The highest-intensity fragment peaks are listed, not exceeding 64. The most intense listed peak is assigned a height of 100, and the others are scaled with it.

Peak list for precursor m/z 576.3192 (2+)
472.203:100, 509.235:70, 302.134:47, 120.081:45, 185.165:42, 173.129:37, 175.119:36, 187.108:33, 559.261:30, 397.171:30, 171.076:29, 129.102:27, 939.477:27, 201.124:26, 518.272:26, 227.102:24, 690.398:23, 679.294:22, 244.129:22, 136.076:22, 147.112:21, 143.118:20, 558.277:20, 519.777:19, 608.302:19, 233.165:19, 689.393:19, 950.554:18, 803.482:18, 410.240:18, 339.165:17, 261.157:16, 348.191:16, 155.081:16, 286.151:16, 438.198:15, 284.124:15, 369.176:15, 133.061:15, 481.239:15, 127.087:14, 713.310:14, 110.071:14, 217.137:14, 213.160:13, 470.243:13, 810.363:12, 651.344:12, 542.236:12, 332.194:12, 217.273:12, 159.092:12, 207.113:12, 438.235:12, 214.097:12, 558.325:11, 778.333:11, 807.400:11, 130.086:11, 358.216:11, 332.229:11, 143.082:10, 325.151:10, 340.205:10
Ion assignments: {"y_1": 147.112, "y_3": 261.157, "y_4": 332.194, "y_5": 518.272, "y_9": 939.477, "y_9 2+": 470.243, "y_10 2+": 519.777, "b_2": 213.160, "y_1-H2O": 129.102, "y_1-NH3": 130.086, "y_2-NH3": 187.108, "y_3-NH3": 244.129, "a_2": 185.165, "H immonium": 110.071, "W immonium": 159.092}
Call: IVGNHIWAGGK (prob. 99%)
Elemental formula: C53H82N16O13 | Calculated mass: 1150.6247 Da | Precursor error: -0.8 ppm | Share of listed intensity explained: 23% | Bonds covered: 6 of 10 | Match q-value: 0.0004 | Source protein: WD40 repeat-containing protein (A0A0F7SEN4) | Residues: 444-454 | Protein's organism: Phaffia rhodozyma | Neutral mass: 1150.624 Da | Residues whose order the peaks leave open: G3-I6

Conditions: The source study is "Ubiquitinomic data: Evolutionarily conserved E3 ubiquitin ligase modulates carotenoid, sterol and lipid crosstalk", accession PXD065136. The sample under study is from Phaffia rhodozyma. Sample details: strain: CBS 6938; genotype: wild type; material: cells; time: 12 h culture; extract: K-ε-GG ubiquitin remnant peptide enrichment. Enzyme used for proteolysis: trypsin. Peptides were fragmented with HCD and the spectra were recorded on Q Exactive HF-X.